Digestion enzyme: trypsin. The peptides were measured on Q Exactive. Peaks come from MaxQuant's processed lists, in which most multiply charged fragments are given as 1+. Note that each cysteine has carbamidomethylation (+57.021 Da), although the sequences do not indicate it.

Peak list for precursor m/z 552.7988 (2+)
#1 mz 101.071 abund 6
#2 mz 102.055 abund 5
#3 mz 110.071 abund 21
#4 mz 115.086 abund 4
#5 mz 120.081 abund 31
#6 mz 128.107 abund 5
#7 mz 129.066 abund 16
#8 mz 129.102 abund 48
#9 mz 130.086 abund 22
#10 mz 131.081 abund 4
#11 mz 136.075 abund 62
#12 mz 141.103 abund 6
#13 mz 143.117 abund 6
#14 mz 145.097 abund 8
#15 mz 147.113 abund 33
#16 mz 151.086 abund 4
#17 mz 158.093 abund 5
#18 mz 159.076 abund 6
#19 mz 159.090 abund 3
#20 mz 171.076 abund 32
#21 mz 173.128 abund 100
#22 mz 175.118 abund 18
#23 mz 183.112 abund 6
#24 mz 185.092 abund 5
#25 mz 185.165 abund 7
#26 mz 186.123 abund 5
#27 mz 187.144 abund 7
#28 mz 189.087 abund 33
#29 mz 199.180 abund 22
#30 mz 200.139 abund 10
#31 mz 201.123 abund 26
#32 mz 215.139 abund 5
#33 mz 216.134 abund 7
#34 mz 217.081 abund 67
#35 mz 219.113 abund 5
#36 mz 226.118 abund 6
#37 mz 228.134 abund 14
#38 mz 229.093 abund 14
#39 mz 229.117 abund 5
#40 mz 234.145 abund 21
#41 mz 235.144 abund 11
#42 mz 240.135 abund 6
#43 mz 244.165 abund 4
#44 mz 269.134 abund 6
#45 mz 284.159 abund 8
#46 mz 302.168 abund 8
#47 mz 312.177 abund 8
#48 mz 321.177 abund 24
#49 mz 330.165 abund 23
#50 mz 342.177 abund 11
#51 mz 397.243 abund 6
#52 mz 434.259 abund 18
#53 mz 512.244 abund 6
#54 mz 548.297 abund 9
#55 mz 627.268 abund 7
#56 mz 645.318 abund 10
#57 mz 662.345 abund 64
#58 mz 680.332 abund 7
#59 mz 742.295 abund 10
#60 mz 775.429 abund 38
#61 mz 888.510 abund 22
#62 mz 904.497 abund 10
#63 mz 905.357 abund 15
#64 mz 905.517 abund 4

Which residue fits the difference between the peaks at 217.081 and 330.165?
Observed difference: 113.084. Matching residue: leucine or isoleucine (L/I). Residue mass: 113.084.

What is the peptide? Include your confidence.
TDLINNISSK
Reliability: confident
Could also be: -

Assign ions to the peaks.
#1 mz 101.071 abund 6 unassigned
#2 mz 102.055 abund 5 unassigned
#3 mz 110.071 abund 21 unassigned
#4 mz 115.086 abund 4 unassigned
#5 mz 120.081 abund 31 unassigned
#6 mz 128.107 abund 5 unassigned
#7 mz 129.066 abund 16 unassigned
#8 mz 129.102 abund 48 y1-H2O
#9 mz 130.086 abund 22 y1-NH3
#10 mz 131.081 abund 4 unassigned
#11 mz 136.075 abund 62 unassigned
#12 mz 141.103 abund 6 unassigned
#13 mz 143.117 abund 6 unassigned
#14 mz 145.097 abund 8 unassigned
#15 mz 147.113 abund 33 y1
#16 mz 151.086 abund 4 unassigned
#17 mz 158.093 abund 5 unassigned
#18 mz 159.076 abund 6 unassigned
#19 mz 159.090 abund 3 unassigned
#20 mz 171.076 abund 32 unassigned
#21 mz 173.128 abund 100 unassigned
#22 mz 175.118 abund 18 unassigned
#23 mz 183.112 abund 6 unassigned
#24 mz 185.092 abund 5 unassigned
#25 mz 185.165 abund 7 unassigned
#26 mz 186.123 abund 5 unassigned
#27 mz 187.144 abund 7 unassigned
#28 mz 189.087 abund 33 a2
#29 mz 199.180 abund 22 unassigned
#30 mz 200.139 abund 10 unassigned
#31 mz 201.123 abund 26 unassigned
#32 mz 215.139 abund 5 unassigned
#33 mz 216.134 abund 7 y2-H2O
#34 mz 217.081 abund 67 b2
#35 mz 219.113 abund 5 unassigned
#36 mz 226.118 abund 6 unassigned
#37 mz 228.134 abund 14 unassigned
#38 mz 229.093 abund 14 unassigned
#39 mz 229.117 abund 5 unassigned
#40 mz 234.145 abund 21 y2
#41 mz 235.144 abund 11 unassigned
#42 mz 240.135 abund 6 unassigned
#43 mz 244.165 abund 4 unassigned
#44 mz 269.134 abund 6 unassigned
#45 mz 284.159 abund 8 unassigned
#46 mz 302.168 abund 8 a3
#47 mz 312.177 abund 8 unassigned
#48 mz 321.177 abund 24 y3
#49 mz 330.165 abund 23 b3
#50 mz 342.177 abund 11 int. INN
#51 mz 397.243 abund 6 unassigned
#52 mz 434.259 abund 18 y4
#53 mz 512.244 abund 6 unassigned
#54 mz 548.297 abund 9 y5
#55 mz 627.268 abund 7 unassigned
#56 mz 645.318 abund 10 y6-NH3
#57 mz 662.345 abund 64 y6
#58 mz 680.332 abund 7 unassigned
#59 mz 742.295 abund 10 unassigned
#60 mz 775.429 abund 38 y7
#61 mz 888.510 abund 22 y8
#62 mz 904.497 abund 10 unassigned
#63 mz 905.357 abund 15 unassigned
#64 mz 905.517 abund 4 unassigned